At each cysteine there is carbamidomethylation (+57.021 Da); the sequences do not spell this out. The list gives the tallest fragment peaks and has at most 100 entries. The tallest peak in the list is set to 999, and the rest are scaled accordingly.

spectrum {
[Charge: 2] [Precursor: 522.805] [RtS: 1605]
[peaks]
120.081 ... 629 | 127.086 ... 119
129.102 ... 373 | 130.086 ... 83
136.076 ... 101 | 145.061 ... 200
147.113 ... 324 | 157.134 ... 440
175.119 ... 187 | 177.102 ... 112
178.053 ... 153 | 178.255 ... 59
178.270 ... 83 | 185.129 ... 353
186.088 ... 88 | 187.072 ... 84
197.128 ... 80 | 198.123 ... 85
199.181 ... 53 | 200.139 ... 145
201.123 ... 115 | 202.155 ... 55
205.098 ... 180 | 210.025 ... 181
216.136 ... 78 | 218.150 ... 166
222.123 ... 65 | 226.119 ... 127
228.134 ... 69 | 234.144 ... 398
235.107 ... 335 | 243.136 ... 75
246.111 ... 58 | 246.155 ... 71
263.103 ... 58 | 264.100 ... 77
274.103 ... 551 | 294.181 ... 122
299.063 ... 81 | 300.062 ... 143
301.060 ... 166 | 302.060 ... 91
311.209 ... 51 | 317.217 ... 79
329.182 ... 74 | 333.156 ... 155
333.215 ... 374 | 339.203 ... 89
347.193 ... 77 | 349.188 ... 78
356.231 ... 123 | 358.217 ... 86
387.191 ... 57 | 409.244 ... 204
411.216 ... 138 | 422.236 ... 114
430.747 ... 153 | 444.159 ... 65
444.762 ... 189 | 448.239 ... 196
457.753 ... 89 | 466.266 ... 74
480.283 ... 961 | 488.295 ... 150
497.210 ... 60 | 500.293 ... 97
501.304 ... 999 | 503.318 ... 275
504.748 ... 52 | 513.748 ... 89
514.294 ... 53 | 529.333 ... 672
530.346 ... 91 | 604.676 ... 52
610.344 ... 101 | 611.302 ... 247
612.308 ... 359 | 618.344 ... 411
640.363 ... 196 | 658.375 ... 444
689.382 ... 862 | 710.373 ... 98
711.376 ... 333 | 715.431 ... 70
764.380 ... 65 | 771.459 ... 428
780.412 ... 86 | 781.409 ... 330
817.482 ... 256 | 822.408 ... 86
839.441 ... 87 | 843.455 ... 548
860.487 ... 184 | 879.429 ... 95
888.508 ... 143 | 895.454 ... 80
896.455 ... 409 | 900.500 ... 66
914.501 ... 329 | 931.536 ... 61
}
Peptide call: LAK[+43.0058]ADGIVSK
Posterior probability: 80%
Alternatives: [+43.0058]-LAKADGIVSK (5%)
Interpreted peaks, taking the likeliest candidate: y7 at 689.382; y8-NH3 at 843.455; a2 at 157.134; y6 at 618.344; y2 at 234.144; y3 at 333.215; y1-H2O at 129.102; b2 at 185.129; y9-NH3 at 914.501; y1 at 147.113; y5 at 503.318; y8 at 860.487; y8^2 at 430.747; b3 at 356.231; y8-NH3^2 at 422.236; y9-NH3^2 at 457.753; b3-NH3 at 339.203; y1-NH3 at 130.086; y2-H2O at 216.136; y9^2 at 466.266; y9 at 931.536; parent-NH3^2 at 514.294

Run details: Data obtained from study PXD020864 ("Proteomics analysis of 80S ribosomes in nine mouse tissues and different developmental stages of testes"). Origin (species): Mus musculus. The sample: material: testis; time: 4 weeks postnatal; extract: 80S ribosome (monosome) proteins. Protease for the digest: trypsin. Note that the data were acquired on Orbitrap Fusion Lumos with HCD fragmentation.